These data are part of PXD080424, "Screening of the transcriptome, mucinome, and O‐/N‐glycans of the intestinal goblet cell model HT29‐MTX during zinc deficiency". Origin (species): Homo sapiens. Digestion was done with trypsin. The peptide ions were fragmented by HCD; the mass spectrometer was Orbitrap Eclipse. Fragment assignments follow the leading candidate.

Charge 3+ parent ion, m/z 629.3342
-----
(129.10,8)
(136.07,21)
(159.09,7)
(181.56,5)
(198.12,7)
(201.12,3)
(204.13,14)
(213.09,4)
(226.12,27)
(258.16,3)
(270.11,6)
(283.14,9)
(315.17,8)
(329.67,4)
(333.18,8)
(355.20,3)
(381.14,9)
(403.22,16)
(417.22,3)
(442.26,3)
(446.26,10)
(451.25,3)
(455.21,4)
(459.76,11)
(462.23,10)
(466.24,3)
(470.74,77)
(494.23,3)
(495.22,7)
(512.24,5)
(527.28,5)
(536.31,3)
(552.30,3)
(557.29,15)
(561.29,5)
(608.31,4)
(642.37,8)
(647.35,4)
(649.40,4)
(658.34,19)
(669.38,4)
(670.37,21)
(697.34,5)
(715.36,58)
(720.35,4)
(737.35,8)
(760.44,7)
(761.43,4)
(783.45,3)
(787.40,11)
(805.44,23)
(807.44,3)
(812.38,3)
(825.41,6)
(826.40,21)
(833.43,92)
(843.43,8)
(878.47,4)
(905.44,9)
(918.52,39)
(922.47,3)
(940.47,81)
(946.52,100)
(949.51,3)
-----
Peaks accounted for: y8 = 833.43, y8(2+) = 417.22, y9 = 946.52, y15(2+) = 843.43, b2 = 201.12, b8 = 940.47, b8-H2O = 922.47, imm(Y) = 136.07
Top hit: TVSYTQFLLPTNAFGAR (60%); or other (40%)